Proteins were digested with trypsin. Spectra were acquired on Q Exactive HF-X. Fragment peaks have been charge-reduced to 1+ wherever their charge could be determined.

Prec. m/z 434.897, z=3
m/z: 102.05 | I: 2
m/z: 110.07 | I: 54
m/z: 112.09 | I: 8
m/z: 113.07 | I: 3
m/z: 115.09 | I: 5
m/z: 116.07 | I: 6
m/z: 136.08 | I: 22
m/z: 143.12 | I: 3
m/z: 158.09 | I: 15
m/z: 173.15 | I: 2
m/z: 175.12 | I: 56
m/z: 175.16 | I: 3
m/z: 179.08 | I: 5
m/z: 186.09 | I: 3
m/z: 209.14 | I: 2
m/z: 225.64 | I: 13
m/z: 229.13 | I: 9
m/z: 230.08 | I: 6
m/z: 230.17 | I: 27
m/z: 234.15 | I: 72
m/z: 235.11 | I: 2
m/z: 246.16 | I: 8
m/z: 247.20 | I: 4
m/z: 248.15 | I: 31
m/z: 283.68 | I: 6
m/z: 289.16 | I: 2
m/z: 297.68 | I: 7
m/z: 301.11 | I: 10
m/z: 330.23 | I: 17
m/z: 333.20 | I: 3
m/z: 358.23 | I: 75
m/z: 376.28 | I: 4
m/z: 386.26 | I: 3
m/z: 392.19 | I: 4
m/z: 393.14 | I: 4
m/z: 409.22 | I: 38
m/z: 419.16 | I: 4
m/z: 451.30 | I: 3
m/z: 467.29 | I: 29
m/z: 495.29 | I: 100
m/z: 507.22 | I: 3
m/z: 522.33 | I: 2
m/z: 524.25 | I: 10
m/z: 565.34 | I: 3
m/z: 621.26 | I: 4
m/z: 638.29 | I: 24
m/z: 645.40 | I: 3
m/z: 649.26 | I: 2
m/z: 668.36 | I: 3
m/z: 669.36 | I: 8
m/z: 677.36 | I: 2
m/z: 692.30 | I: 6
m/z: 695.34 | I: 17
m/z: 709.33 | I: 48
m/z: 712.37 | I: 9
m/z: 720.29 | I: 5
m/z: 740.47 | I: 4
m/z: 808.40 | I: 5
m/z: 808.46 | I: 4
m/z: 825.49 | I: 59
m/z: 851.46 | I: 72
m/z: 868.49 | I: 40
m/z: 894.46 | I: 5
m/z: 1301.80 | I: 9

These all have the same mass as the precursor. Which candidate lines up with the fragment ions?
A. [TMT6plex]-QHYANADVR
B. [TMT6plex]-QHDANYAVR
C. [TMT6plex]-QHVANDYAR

The answer is C, [TMT6plex]-QHVANDYAR.

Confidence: almost certain, 99%
Assigned peaks: Imm-H 110.07 | Imm-R-NH3 112.09 | Imm-Y 136.08 | y1-NH3 158.09 | y1 175.12 | int(AN) 186.09 | y2-NH3 229.13 | int(ND) 230.08 | intact tag 230.17 | int(YA) 235.11 | y2 246.16 | b2²⁺ 248.15 | b3²⁺ 297.68 | int(AND) 301.11 | a1 330.23 | b4²⁺ 333.20 | b1 358.23 | y3-NH3 392.19 | int(NDY) 393.14 | y3 409.22 | a2 467.29 | b2 495.29 | y4-NH3 507.22 | y4 524.25 | y5-NH3 621.26 | y5 638.29 | y6-NH3 692.30 | y6 709.33 | y7 808.40 | b6 894.46